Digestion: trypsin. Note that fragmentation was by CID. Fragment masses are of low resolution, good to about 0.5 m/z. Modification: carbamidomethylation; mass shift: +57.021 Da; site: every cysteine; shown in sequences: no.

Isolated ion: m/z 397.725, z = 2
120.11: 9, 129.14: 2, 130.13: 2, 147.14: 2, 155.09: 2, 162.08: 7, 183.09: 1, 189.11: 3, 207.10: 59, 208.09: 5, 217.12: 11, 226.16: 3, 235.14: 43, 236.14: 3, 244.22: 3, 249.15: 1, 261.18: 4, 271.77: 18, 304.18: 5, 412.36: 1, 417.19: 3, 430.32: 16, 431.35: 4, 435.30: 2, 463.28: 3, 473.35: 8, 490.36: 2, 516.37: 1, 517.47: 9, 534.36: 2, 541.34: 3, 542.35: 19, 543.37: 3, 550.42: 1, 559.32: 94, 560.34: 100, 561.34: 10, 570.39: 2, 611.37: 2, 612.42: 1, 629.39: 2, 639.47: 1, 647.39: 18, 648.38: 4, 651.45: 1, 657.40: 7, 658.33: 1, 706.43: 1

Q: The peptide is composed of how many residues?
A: Residue count: 7.

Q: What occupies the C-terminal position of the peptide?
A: K, that is, lysine.

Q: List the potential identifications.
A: FSSIVNK
Confidence: 99%

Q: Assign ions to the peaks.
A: 147.14 y_1; 261.18 y_2; 473.35 y_4; 560.34 y_5; 647.39 y_6; 235.14 b_2; 534.36 b_5; 648.38 b_6; 244.22 y_2-17; 542.35 y_5-18; 271.77 y_5-18^2; 629.39 y_6-18; 217.12 b_2-18; 304.18 b_3-18; 417.19 b_4-18; 207.10 a_2; 561.34 y_5 iso1

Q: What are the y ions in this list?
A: y1, y2, y4, y5 and y6.